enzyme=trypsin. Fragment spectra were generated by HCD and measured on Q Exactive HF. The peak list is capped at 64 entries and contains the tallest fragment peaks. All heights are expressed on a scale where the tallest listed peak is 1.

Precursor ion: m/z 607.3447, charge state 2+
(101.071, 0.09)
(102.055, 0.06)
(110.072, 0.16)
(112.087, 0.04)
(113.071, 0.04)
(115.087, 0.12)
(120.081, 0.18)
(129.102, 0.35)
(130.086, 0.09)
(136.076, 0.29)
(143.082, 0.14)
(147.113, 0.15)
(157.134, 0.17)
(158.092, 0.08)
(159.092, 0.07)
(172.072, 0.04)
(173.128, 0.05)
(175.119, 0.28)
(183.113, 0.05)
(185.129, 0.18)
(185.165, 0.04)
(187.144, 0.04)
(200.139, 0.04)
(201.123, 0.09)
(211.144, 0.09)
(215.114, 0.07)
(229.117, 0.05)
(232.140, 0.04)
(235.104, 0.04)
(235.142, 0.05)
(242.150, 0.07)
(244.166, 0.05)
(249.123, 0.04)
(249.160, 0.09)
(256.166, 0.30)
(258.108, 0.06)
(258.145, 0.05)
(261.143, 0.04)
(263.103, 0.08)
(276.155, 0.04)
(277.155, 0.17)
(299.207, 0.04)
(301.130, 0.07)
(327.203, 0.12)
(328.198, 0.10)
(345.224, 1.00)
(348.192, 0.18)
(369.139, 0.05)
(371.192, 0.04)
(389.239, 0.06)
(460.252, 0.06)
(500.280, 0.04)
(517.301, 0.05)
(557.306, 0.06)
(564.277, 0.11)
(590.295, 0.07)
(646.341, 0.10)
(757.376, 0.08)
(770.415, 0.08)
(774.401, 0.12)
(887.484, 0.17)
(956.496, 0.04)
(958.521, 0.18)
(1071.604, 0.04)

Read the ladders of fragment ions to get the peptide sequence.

Given a precursor m/z of 607.3447 and a charge of 2+, the neutral mass equals 1212.675 Da.

y ladder, starting at 19.018 for water plus a proton, read from the C-terminus:
y1 147.113: +128.095 = K
y2 276.155: +129.042 = E
y3 389.239: +113.084 = L/I
y4 517.301: +128.062 = Q
y5 646.341: +129.040 = E
y6 774.401: +128.060 = Q
y7 887.484: +113.083 = L/I
y8 958.521: +71.037 = A
y9 1071.604: +113.083 = L/I
End of the y ladder to MH+: 142.08 = possibly A + A

From a start of one proton (1.007), the b ions read from the N-terminal end:
b2 143.082: +142.075 = possibly A + A
b3 256.166: +113.084 = L/I
b4 327.203: +71.037 = A

Sequence with mass gaps: <142.075>LALQEQLEK. Leu and Ile weigh the same, so both are written L.

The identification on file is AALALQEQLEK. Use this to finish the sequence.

AA weighs 142.074, for the gap of 142.075.
The peptide's calculated mass is 1212.671 Da.

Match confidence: 0.99
Identified fragments: 101.07 is immonium Q | 102.06 is immonium E | 115.09 is a2+ | 129.10 is y1-H2O+ | 130.09 is y1-NH3+ | 143.08 is b2+ | 147.11 is y1+ | 256.17 is b3+ | 258.15 is y2-H2O+ | 276.16 is y2+ | 299.21 is a4+ | 327.20 is b4+ | 371.19 is int LQE | 389.24 is y3+ | 517.30 is y4+ | 646.34 is y5+ | 757.38 is y6-NH3+ | 774.40 is y6+ | 887.48 is y7+ | 958.52 is y8+ | 1071.60 is y9+